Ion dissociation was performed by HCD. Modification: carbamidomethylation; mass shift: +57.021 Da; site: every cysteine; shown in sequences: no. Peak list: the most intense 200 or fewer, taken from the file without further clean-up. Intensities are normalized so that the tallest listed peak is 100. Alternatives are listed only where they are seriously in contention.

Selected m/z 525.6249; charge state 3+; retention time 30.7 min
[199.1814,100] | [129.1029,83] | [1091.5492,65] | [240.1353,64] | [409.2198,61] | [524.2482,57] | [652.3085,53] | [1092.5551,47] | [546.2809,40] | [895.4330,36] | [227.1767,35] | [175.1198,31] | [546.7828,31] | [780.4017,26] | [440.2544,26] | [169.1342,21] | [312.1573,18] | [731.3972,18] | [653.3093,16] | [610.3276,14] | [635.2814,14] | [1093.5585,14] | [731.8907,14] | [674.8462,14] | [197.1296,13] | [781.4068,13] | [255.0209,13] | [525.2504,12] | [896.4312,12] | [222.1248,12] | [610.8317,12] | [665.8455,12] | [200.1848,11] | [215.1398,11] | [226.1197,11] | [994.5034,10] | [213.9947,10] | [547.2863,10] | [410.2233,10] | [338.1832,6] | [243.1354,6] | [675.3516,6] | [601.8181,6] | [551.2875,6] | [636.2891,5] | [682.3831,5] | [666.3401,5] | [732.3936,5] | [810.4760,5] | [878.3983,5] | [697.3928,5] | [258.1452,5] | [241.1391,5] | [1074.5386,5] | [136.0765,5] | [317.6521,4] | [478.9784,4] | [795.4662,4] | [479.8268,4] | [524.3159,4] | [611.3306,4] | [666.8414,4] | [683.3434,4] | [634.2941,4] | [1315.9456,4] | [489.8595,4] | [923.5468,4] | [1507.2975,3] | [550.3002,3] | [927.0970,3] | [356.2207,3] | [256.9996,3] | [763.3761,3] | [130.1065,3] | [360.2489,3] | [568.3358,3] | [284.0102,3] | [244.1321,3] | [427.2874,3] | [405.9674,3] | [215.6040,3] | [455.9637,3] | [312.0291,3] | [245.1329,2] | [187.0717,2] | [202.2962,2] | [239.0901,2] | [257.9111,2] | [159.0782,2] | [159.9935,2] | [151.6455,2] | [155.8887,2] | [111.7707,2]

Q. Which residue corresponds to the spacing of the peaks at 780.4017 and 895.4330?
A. The distance between the peaks is 115.0313, which fits the residue mass of aspartate (D), 115.0269.

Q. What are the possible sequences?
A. ILEKPVDKQDAYR [very strong]

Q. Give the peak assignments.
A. 175.1198 is y1, 338.1832 is y2, 409.2198 is y3, 652.3085 is y5, 780.4017 is y6, 895.4330 is y7, 994.5034 is y8, 1091.5492 is y9, 546.2809 is y9++, 610.3276 is y10++, 674.8462 is y11++, 731.3972 is y12++, 227.1767 is b2, 356.2207 is b3, 795.4662 is b7, 923.5468 is b8, 634.2941 is y5-H2O, 635.2814 is y5-NH3, 317.6521 is y5-H2O++, 763.3761 is y6-NH3, 878.3983 is y7-NH3, 1074.5386 is y9-NH3, 601.8181 is y10-NH3++, 665.8455 is y11-H2O++, 199.1814 is a2, 159.0782 is int. DA-CO, 169.1342 is int. PV-CO, 187.0717 is int. DA, 197.1296 is int. PV, 215.1398 is int. LE-CO, 240.1353 is int. EK-H2O, 243.1354 is int. LE, 244.1321 is int. DK, 258.1452 is int. EK, 312.1573 is int. PVD, 440.2544 is int. KPVD, 683.3434 is int. PVDKQD, 136.0765 is imm. Y, 200.1848 is a2 isotope, 241.1391 is int. EK-H2O isotope, 410.2233 is y3 isotope, 546.7828 is y9++ isotope, 547.2863 is y9++ 2nd isotope, 610.8317 is y10++ isotope, 611.3306 is y10++ 2nd isotope, 636.2891 is y5-NH3 isotope, 653.3093 is y5 isotope, 675.3516 is y11++ isotope, 781.4068 is y6 isotope, 896.4312 is y7 isotope, 1092.5551 is y9 isotope, 1093.5585 is y9 2nd isotope

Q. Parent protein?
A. Probable bifunctional dTTP/UTP pyrophosphatase/methyltransferase protein (ASMTL, O95671), residues 97 to 109.